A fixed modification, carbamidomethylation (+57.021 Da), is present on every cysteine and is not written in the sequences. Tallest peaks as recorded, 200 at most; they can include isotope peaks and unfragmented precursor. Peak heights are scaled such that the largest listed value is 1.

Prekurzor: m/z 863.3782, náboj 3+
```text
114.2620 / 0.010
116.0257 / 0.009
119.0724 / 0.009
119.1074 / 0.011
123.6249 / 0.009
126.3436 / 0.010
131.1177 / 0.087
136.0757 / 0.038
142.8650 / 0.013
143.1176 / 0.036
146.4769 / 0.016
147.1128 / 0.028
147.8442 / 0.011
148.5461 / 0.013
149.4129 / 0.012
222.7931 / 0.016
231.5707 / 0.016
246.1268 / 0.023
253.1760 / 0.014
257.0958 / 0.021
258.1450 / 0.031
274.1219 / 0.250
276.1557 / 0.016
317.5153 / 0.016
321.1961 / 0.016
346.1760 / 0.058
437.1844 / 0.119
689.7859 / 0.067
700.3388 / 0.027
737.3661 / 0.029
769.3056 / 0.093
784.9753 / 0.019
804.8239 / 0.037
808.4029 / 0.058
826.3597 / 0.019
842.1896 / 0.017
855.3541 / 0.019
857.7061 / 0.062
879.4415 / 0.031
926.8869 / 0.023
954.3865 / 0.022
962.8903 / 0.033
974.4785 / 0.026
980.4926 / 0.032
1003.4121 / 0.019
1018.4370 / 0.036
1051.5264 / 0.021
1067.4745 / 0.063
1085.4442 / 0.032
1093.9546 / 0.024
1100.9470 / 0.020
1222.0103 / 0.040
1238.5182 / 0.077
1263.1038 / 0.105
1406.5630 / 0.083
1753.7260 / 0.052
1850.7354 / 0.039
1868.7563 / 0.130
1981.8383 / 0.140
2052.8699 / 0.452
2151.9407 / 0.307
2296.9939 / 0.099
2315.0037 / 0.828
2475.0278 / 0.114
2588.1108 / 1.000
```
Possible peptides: {"LCYVALDFEQEMATAASSSSLEK plus a calcium ion in place of two protons (+37.947 Da), site not determined": 0.90}
Neutral mass: 2587.113 Da
Matched peaks: Imm-Y 136.0757 | y1 147.1128 | a2 246.1268 | y2-H2O 258.1450 | b2 274.1219 | y2 276.1557 | b3 437.1844 | y7 737.3661 | y8 808.4029 | precursor-NH3^3 857.7061 | y9 879.4415 | y10 980.4926 | y19-NH3^2 1018.4370 | y11 1051.5264 | y20-H2O^2 1067.4745 | b11 1406.5630 | y16 1753.7260 | y17-H2O 1850.7354 | y17 1868.7563 | y18 1981.8383 | y19 2052.8699 | y20 2151.9407 | y21-H2O 2296.9939 | y21 2315.0037 | y22 2475.0278 | precursor 2588.1108

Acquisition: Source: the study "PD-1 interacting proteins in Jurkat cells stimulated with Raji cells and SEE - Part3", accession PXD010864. The biological material was derived from Homo sapiens. Conditions of this sample: strain: Jurkat T cells with Raji B cells; material: cell lysate; extract: Strep-Tactin affinity purification of PD-1 complexes. Protein cleavage by trypsin. Recorded on Orbitrap Fusion Lumos. These are deconvoluted peaks, so an ion of higher charge, the precursor included, can appear at its 1+ m/z.